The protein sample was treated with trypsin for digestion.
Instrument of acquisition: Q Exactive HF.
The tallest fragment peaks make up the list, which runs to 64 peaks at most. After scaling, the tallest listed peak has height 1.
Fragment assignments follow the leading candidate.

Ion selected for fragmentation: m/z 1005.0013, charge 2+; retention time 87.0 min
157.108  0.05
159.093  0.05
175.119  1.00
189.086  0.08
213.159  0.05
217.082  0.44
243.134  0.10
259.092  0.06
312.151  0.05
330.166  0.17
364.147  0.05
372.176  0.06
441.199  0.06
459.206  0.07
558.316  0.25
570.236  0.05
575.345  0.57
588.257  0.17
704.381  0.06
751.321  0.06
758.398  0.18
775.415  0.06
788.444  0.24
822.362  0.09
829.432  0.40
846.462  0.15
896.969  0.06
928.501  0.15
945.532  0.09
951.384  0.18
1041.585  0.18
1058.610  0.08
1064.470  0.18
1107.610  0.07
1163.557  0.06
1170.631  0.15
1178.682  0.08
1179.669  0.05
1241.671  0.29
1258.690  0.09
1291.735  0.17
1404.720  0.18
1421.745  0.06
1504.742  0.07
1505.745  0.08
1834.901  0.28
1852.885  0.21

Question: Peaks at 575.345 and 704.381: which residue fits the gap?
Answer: Observed difference: 129.036. Matching residue: glutamate (E). Residue mass: 129.043.

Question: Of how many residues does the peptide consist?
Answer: Number of residues: 17.

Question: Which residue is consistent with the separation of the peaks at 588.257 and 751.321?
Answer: A gap of 163.064 fits tyrosine (Y), residue mass 163.063.

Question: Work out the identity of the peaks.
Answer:
- y1-H2O, 157.11
- y1, 175.12
- a2, 189.09
- int LV, 213.16
- b2, 217.08
- int EI, 243.13
- int EE, 259.09
- b3-H2O, 312.15
- b3, 330.17
- int EIE, 372.18
- b4-H2O, 441.20
- b4, 459.21
- y4-NH3, 558.32
- b5-H2O, 570.24
- y4, 575.35
- b5, 588.26
- y5, 704.38
- b6, 751.32
- y6-NH3, 758.40
- y6, 775.42
- b7, 822.36
- y7-NH3, 829.43
- y7, 846.46
- y15^2, 896.97
- y8-NH3, 928.50
- y8, 945.53
- b8, 951.38
- y9-NH3, 1041.59
- y9, 1058.61
- b9, 1064.47
- b10, 1163.56
- y10-NH3, 1170.63
- y11-NH3, 1241.67
- y11, 1258.69
- y12-NH3, 1404.72
- y12, 1421.75
- b16, 1834.90

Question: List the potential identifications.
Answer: SEIEEYAELVAAEPFRR
Est. probability: 0.99
Other contenders: n/a

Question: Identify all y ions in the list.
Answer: y1, y4, y5, y6, y7, y8, y9, y11, y12 and y15.

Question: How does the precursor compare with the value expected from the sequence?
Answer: The calculated m/z is 1005.0024, so the error is -1.1 ppm.